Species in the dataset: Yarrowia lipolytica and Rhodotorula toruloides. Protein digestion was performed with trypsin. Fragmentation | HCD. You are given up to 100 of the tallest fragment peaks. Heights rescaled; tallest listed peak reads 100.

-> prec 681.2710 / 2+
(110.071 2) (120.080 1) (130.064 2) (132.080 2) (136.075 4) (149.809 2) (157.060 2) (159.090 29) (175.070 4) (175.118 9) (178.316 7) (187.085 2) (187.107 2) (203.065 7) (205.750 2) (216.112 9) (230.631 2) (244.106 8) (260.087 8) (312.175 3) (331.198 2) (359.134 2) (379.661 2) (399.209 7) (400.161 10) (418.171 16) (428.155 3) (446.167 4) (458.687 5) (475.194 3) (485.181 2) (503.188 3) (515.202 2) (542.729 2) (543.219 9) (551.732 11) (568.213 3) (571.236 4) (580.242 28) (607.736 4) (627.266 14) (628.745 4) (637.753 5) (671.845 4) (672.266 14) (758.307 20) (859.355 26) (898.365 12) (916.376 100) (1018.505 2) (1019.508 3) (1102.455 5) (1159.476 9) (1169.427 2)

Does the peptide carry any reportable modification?
Yes, it has N-ethylmaleimide on C8.

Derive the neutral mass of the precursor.
It is 1360.527 Da, since (m/z − 1.00728) × 2 gives that value.

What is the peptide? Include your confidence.
SDGWGTMC[+125.0477]SHR (99%)

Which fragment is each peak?
mz,ion
916.376,y(7)
159.090,immonium W
580.242,y(9) 2+
859.355,y(6)
758.307,y(5)
418.171,a(4)
627.266,y(4)
672.266,parent-H2O 2+
898.365,y(7)-H2O
551.732,y(8) 2+
175.118,y(1)
1159.476,y(9)
216.112,GW-CO internal
543.219,y(8)-NH3 2+
244.106,GW internal
260.087,b(3)
399.209,y(3)
203.065,b(2)
637.753,y(10) 2+
1102.455,y(8)
458.687,y(7) 2+
571.236,y(9)-H2O 2+
175.070,a(2)
446.167,b(4)
628.745,y(10)-H2O 2+
503.188,b(5)
428.155,b(4)-H2O
312.175,y(2)
475.194,a(5)
542.729,y(8)-H2O 2+
359.134,DGW internal
379.661,y(5) 2+
485.181,b(5)-H2O
110.071,immonium H

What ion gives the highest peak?
At m/z 916.376 the ion is y(7), which denotes the last 7 residues (GTMCSHR), charge 1+.

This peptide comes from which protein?
phosphopyruvate hydratase (AAT19DRAFT_9037, A0A2T0AIZ8, Rhodotorula toruloides), residues 391 to 401 (shared; other genes: 3).

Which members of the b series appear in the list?
b2, b3, b4 and b5.